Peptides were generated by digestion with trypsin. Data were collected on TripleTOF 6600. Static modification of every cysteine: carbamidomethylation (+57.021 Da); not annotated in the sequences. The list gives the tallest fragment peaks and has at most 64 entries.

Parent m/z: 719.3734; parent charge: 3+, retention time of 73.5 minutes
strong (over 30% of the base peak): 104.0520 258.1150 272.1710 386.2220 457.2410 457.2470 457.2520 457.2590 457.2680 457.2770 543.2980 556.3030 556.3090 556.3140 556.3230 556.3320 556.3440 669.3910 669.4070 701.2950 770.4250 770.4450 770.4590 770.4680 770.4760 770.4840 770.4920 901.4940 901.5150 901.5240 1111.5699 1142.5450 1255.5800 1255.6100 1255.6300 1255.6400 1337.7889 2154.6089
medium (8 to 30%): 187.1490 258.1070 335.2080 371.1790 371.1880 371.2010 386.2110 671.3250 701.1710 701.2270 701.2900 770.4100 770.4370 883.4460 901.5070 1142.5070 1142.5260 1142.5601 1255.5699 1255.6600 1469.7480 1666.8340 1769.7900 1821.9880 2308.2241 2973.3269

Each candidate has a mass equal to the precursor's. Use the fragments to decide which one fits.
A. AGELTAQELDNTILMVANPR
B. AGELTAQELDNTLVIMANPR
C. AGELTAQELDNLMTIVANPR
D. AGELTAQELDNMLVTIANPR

The answer is AGELTAQELDNLMTIVANPR, option C. b and y ions with a match: 10 for A, 8 for B, 13 for C and 8 for D.

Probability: 99%
Labelled peaks: imm(M) (104.0520), b3 (258.1070), y2 (272.1710), y6(2+) (335.2080), b4 (371.1880), y3 (386.2110), y4 (457.2520), y10-NH3(2+) (556.3030), y5 (556.3230), y6 (669.4070), b7 (671.3250), y7 (770.4450), y8 (901.4940), y10-NH3 (1111.5699), b11 (1142.5260), b12 (1255.6100), y15-H2O (1666.8340)